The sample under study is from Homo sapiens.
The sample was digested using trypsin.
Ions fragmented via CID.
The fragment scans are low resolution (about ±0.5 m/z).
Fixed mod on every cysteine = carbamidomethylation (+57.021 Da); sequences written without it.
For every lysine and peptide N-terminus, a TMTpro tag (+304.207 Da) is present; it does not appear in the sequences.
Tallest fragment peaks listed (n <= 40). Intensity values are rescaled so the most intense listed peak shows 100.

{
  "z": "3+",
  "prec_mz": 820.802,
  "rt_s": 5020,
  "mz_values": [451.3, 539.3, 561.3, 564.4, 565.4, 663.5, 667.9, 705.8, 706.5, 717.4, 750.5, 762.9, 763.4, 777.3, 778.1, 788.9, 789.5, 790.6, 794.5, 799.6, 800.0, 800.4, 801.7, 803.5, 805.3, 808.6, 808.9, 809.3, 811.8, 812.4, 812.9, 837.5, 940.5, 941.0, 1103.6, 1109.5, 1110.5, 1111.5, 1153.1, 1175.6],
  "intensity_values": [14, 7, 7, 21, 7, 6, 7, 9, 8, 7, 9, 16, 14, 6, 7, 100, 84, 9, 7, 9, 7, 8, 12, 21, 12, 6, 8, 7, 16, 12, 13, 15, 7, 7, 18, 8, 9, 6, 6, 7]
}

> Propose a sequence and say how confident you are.
ALVELSGNSPHDVSSVLK
How sure: secure, 99%

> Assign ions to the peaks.
451.3 [y1] | 564.4 [y2] | 565.4 [y2 isotope] | 663.5 [y3] | 705.8 [b11++] | 717.4 [b4] | 750.5 [y4] | 762.9 [b12++] | 803.5 [b13-H2O++] | 812.4 [b13++] | 837.5 [y5] | 1175.6 [b9]

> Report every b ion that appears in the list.
b4, b9, b11, b12 and b13.